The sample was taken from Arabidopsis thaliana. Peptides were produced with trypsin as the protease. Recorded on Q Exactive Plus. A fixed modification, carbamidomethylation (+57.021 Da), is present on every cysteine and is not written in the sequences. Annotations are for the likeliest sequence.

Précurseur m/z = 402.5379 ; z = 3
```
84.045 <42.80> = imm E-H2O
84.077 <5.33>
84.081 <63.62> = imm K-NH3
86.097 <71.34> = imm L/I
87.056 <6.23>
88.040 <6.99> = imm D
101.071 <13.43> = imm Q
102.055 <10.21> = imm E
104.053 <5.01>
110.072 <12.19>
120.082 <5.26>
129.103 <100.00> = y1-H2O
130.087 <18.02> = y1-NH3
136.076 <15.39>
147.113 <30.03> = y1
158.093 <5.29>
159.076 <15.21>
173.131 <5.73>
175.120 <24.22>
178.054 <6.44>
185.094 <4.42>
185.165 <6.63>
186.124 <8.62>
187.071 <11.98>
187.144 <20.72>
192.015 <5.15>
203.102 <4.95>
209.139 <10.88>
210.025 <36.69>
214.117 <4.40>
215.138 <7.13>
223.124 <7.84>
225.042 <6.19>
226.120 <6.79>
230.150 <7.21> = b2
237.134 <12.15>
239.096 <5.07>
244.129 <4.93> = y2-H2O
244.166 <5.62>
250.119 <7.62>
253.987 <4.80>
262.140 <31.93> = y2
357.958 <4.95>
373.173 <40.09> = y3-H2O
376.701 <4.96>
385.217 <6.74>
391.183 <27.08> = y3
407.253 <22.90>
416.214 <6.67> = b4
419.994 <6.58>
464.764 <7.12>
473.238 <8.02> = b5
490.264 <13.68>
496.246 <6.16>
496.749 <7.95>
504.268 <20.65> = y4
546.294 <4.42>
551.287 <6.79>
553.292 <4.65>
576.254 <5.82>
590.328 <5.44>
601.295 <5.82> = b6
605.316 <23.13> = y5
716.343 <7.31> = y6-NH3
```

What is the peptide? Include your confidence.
{"TKDAGQTIEDK": "secure, 99%"}

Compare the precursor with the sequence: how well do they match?
The error is -1.4 ppm relative to the theoretical m/z of 402.5385.

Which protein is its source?
Oleosin 5 (At3g01570, Q9SS98), residues 143 to 153.

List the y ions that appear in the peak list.
y1, y2, y3, y4 and y5.

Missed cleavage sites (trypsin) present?
missed=1; after K2.